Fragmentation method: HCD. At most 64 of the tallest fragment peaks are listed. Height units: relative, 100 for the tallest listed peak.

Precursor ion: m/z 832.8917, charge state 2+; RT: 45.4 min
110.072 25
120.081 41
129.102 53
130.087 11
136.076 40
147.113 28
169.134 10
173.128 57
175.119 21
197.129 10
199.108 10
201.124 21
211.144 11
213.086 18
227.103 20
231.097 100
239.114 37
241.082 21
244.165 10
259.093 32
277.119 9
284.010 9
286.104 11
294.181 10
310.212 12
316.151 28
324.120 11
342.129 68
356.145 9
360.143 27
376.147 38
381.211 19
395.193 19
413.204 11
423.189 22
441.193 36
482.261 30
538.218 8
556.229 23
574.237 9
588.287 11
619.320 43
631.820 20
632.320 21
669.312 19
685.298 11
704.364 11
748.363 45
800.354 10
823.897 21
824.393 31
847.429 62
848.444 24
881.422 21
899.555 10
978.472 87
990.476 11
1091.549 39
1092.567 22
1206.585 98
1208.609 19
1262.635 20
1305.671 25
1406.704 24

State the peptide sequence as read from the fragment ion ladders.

Precursor m/z 832.8917, charge 2+, neutral mass 1663.769 Da.

With water plus a proton (19.018) as the starting point, the y ladder from the C-terminus reads:
y1 147.113: +128.095 = K
y2 294.181: +147.068 = F
y3 381.211: +87.030 = S
y4 482.261: +101.050 = T
y5 619.320: +137.059 = H
y6 748.363: +129.043 = E
y7 847.429: +99.066 = V
y8 978.472: +131.043 = M
y9 1091.549: +113.077 = L/I
y10 1206.585: +115.036 = D
y11 1305.671: +99.086 = V
y12 1406.704: +101.033 = T
How far from the last y ion to MH+? 258.07 = a gap consistent with E + E

b ions read from the N-terminal end; the starting point is a proton (1.007):
b2 259.093: +258.086 = a gap consistent with E + E
b3 360.143: +101.050 = T
b5 574.237: +214.094 = a gap that may be D + V (this step gives no order)

Combined: {258.086}TVDLMVEHTSFK. These steps give only the mass of each gap. Read L as L or I.

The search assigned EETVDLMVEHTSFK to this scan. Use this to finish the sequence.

258.086: EE, 258.085 by calculation
The peptide's calculated mass is 1663.776 Da.

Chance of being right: 0.99
Peak annotations:
147.113	y1
294.181	y2
381.211	y3
482.261	y4
619.320	y5
748.363	y6
847.429	y7
978.472	y8
1091.549	y9
1206.585	y10
1305.671	y11
1406.704	y12
259.093	b2
360.143	b3
574.237	b5
129.102	y1-H2O
130.087	y1-NH3
241.082	b2-H2O
342.129	b3-H2O
441.193	b4-H2O
556.229	b5-H2O
669.312	b6-H2O
800.354	b7-H2O
231.097	a2
823.897	precursor-H2O^2
824.393	precursor-NH3^2
173.128	TV-CO internal
201.124	TV internal
239.114	HT internal
316.151	TVD internal
110.072	H immonium
120.081	F immonium